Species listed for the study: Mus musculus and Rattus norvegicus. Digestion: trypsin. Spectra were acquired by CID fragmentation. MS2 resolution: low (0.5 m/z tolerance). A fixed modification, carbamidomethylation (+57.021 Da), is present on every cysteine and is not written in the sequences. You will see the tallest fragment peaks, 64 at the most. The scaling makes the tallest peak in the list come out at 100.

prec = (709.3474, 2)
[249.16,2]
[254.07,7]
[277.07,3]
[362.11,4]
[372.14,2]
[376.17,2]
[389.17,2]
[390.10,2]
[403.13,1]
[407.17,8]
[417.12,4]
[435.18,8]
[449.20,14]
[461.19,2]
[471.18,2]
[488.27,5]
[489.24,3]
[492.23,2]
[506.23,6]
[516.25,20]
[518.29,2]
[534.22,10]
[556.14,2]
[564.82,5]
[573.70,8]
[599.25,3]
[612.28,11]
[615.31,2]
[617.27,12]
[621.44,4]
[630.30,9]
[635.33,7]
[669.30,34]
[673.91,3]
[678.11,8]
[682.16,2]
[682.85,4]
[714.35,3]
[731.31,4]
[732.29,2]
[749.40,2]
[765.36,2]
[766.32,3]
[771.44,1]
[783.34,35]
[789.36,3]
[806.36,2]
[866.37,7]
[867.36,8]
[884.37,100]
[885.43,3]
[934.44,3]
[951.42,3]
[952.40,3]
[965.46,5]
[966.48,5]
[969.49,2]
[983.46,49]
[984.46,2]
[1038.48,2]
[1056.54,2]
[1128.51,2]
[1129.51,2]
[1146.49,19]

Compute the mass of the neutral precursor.
The neutral mass is 1416.680 Da, from (m/z − 1.00728) × 2.

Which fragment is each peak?
362.11 -> y4; 449.20 -> y5 +S; 612.28 -> y6 +Y; 669.30 -> y7 +G; 783.34 -> y8 +N; 884.37 -> y9 +T; 983.46 -> y10 +V; 1146.49 -> y11 +Y; 573.70 -> y11 2+; 630.30 -> y12 2+ +L; 435.18 -> b4; 534.22 -> b5 +V; 635.33 -> b6 +T; 749.40 -> b7 +N; 806.36 -> b8 +G; 969.49 -> b9 +Y; 1056.54 -> b10 +S; 765.36 -> y8-H2O; 766.32 -> y8-NH3; 866.37 -> y9-H2O; 867.36 -> y9-NH3; 965.46 -> y10-H2O; 966.48 -> y10-NH3; 1128.51 -> y11-H2O; 1129.51 -> y11-NH3; 254.07 -> b3-H2O; 417.12 -> b4-H2O; 516.25 -> b5-H2O; 617.27 -> b6-H2O; 731.31 -> b7-H2O; 789.36 -> b8-NH3; 951.42 -> b9-H2O; 1038.48 -> b10-H2O; 407.17 -> a4; 506.23 -> a5; 885.43 -> y9 isotope; 984.46 -> y10 isotope

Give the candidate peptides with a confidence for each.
{"GTLYVTNGYSGGTK": "high"}